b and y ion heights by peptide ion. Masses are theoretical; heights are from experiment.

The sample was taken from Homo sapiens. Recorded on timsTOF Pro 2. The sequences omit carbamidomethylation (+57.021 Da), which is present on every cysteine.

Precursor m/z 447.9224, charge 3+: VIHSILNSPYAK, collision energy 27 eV
mz:239.637 ab:970 assignment:y4++
mz:275.671 ab:856 assignment:b5++
mz:350.219 ab:462 assignment:b3
mz:381.213 ab:265 assignment:y3
mz:432.751 ab:697 assignment:b8++
mz:437.251 ab:1000 assignment:b4
mz:478.266 ab:712 assignment:y4
mz:550.335 ab:712 assignment:b5
mz:565.298 ab:295 assignment:y5
mz:565.304 ab:447 assignment:y10++
mz:663.419 ab:402 assignment:b6
mz:679.341 ab:651 assignment:y6
mz:777.462 ab:530 assignment:b7
mz:792.425 ab:417 assignment:y7

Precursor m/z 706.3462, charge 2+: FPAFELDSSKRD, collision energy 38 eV
mz:245.128 ab:717 assignment:b2
mz:290.146 ab:556 assignment:y2
mz:316.166 ab:374 assignment:b3
mz:463.234 ab:273 assignment:b4
mz:592.277 ab:596 assignment:b5
mz:592.305 ab:1000 assignment:y5
mz:707.332 ab:495 assignment:y6
mz:820.388 ab:505 assignment:b7
mz:820.416 ab:768 assignment:y7
mz:907.420 ab:344 assignment:b8
mz:949.458 ab:495 assignment:y8
mz:1096.527 ab:576 assignment:y9
mz:1167.564 ab:394 assignment:y10

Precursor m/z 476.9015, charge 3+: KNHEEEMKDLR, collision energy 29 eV
mz:266.166 ab:86 assignment:y4++
mz:288.203 ab:714 assignment:y2
mz:319.648 ab:952 assignment:b5++
mz:380.204 ab:562 assignment:b3
mz:384.170 ab:867 assignment:b6++
mz:403.230 ab:229 assignment:y3
mz:449.690 ab:1000 assignment:b7++
mz:525.250 ab:867 assignment:y8++
mz:531.325 ab:619 assignment:y4
mz:571.251 ab:686 assignment:b9++
mz:593.780 ab:943 assignment:y9++
mz:638.289 ab:590 assignment:b5
mz:650.801 ab:552 assignment:y10++
mz:662.365 ab:628 assignment:y5
mz:767.332 ab:267 assignment:b6
mz:791.408 ab:628 assignment:y6
mz:898.372 ab:86 assignment:b7
mz:920.451 ab:714 assignment:y7
mz:1049.493 ab:562 assignment:y8

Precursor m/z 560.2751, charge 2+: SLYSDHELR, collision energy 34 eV
mz:288.203 ab:500 assignment:y2
mz:364.187 ab:1000 assignment:b3
mz:417.246 ab:991 assignment:y3
mz:554.305 ab:621 assignment:y4
mz:669.331 ab:611 assignment:y5
mz:703.305 ab:463 assignment:b6
mz:756.363 ab:491 assignment:y6
mz:919.427 ab:741 assignment:y7
mz:1032.511 ab:241 assignment:y8

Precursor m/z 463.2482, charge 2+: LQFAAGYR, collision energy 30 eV
mz:242.150 ab:1000 assignment:b2
mz:395.204 ab:687 assignment:y3
mz:466.241 ab:602 assignment:y4
mz:537.278 ab:729 assignment:y5
mz:684.346 ab:881 assignment:y6
mz:812.405 ab:458 assignment:y7

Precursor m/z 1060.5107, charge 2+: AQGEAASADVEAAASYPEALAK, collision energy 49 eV
mz:331.234 ab:932 assignment:y3
mz:528.241 ab:835 assignment:b6
mz:628.366 ab:904 assignment:y6
mz:791.430 ab:986 assignment:y7
mz:801.337 ab:685 assignment:b9
mz:878.462 ab:616 assignment:y8
mz:900.406 ab:904 assignment:b10
mz:949.499 ab:123 assignment:y9
mz:1020.536 ab:452 assignment:y10
mz:1029.448 ab:849 assignment:b11
mz:1091.573 ab:644 assignment:y11
mz:1171.523 ab:932 assignment:b13
mz:1220.616 ab:904 assignment:y12
mz:1242.560 ab:932 assignment:b14
mz:1319.684 ab:370 assignment:y13
mz:1329.592 ab:370 assignment:b15
mz:1434.711 ab:301 assignment:y14
mz:1505.748 ab:343 assignment:y15
mz:1592.780 ab:1000 assignment:y16

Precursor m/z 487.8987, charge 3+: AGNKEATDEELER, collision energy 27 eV
mz:304.162 ab:511 assignment:y2
mz:394.183 ab:503 assignment:b8++
mz:417.246 ab:662 assignment:y3
mz:546.288 ab:590 assignment:y4
mz:571.283 ab:1000 assignment:b6
mz:672.331 ab:381 assignment:b7
mz:675.331 ab:734 assignment:y5
mz:695.826 ab:453 assignment:y12++
mz:787.358 ab:216 assignment:b8
mz:790.358 ab:597 assignment:y6
mz:891.405 ab:482 assignment:y7
mz:916.401 ab:482 assignment:b9
mz:962.443 ab:396 assignment:y8
mz:1045.443 ab:331 assignment:b10

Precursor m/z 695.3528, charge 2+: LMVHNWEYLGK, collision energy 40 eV
mz:245.132 ab:632 assignment:b2
mz:317.218 ab:1000 assignment:y3
mz:480.282 ab:924 assignment:y4
mz:481.259 ab:585 assignment:b4
mz:595.302 ab:396 assignment:b5
mz:609.324 ab:481 assignment:y5
mz:781.381 ab:519 assignment:b6
mz:795.404 ab:453 assignment:y6
mz:909.446 ab:783 assignment:y7
mz:910.424 ab:915 assignment:b7
mz:1046.505 ab:868 assignment:y8
mz:1073.487 ab:717 assignment:b8
mz:1145.574 ab:208 assignment:y9
mz:1186.571 ab:547 assignment:b9
mz:1243.593 ab:396 assignment:b10
mz:1276.614 ab:528 assignment:y10

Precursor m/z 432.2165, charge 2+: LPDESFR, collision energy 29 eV
mz:322.187 ab:270 assignment:y2
mz:409.219 ab:136 assignment:y3
mz:455.214 ab:110 assignment:b4
mz:538.262 ab:383 assignment:y4
mz:653.289 ab:1000 assignment:y5
mz:689.314 ab:116 assignment:b6
mz:750.342 ab:572 assignment:y6

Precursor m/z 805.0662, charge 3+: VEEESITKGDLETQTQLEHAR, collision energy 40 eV
mz:358.161 ab:307 assignment:b3
mz:383.215 ab:534 assignment:y3
mz:427.728 ab:699 assignment:y7++
mz:487.203 ab:479 assignment:b4
mz:491.757 ab:503 assignment:y8++
mz:512.258 ab:730 assignment:y4
mz:542.281 ab:656 assignment:y9++
mz:574.235 ab:442 assignment:b5
mz:625.342 ab:761 assignment:y5
mz:663.344 ab:411 assignment:y11++
mz:665.822 ab:405 assignment:b12++
mz:687.320 ab:399 assignment:b6
mz:716.346 ab:564 assignment:b13++
mz:749.368 ab:816 assignment:y13++
mz:753.400 ab:509 assignment:y6
mz:780.375 ab:570 assignment:b14++
mz:788.367 ab:479 assignment:b7
mz:813.416 ab:570 assignment:y14++
mz:830.899 ab:761 assignment:b15++
mz:854.448 ab:344 assignment:y7
mz:863.940 ab:1000 assignment:y15++
mz:916.462 ab:245 assignment:b8
mz:920.482 ab:669 assignment:y16++
mz:951.471 ab:399 assignment:b17++
mz:963.998 ab:491 assignment:y17++
mz:973.484 ab:245 assignment:b9
mz:982.506 ab:479 assignment:y8
mz:1028.519 ab:282 assignment:y18++
mz:1083.554 ab:429 assignment:y9
mz:1084.521 ab:344 assignment:b19++
mz:1088.511 ab:117 assignment:b10
mz:1093.040 ab:374 assignment:y19++
mz:1157.562 ab:521 assignment:y20++
mz:1201.595 ab:454 assignment:b11
mz:1325.681 ab:485 assignment:y11
mz:1330.637 ab:117 assignment:b12
mz:1431.685 ab:264 assignment:b13
mz:1497.729 ab:417 assignment:y13
mz:1559.744 ab:380 assignment:b14

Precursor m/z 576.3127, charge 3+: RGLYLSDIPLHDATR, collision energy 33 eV
mz:327.214 ab:228 assignment:b3
mz:347.204 ab:189 assignment:y3
mz:356.690 ab:311 assignment:y6++
mz:405.217 ab:583 assignment:y7++
mz:459.756 ab:343 assignment:b8++
mz:461.759 ab:244 assignment:y8++
mz:462.231 ab:304 assignment:y4
mz:490.277 ab:131 assignment:b4
mz:508.282 ab:263 assignment:b9++
mz:599.290 ab:423 assignment:y5
mz:603.361 ab:410 assignment:b5
mz:712.374 ab:260 assignment:y6
mz:785.915 ab:131 assignment:y14++
mz:805.420 ab:1000 assignment:b7
mz:809.426 ab:375 assignment:y7
mz:918.504 ab:375 assignment:b8
mz:1037.537 ab:276 assignment:y9
mz:1124.569 ab:115 assignment:y10
mz:1128.641 ab:144 assignment:b10

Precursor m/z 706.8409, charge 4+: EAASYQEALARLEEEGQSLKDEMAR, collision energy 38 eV
mz:311.137 ab:274 assignment:y5++
mz:377.197 ab:115 assignment:y3
mz:431.726 ab:567 assignment:y7++
mz:475.242 ab:1000 assignment:y8++
mz:506.239 ab:962 assignment:y4
mz:567.782 ab:656 assignment:y10++
mz:621.266 ab:248 assignment:y5
mz:652.336 ab:338 assignment:b12++
mz:749.361 ab:350 assignment:y6
mz:761.346 ab:542 assignment:y13++
mz:817.888 ab:127 assignment:y14++
mz:862.445 ab:350 assignment:y7
mz:895.939 ab:293 assignment:y15++
mz:931.457 ab:605 assignment:y16++
mz:949.477 ab:299 assignment:y8
mz:987.999 ab:420 assignment:y17++
mz:1023.518 ab:395 assignment:y18++
mz:1088.039 ab:401 assignment:y19++
mz:1134.557 ab:236 assignment:y10
mz:1152.068 ab:287 assignment:y20++
mz:1392.642 ab:312 assignment:y12
mz:1432.707 ab:121 assignment:b13
mz:1521.685 ab:83 assignment:y13
mz:1561.749 ab:204 assignment:b14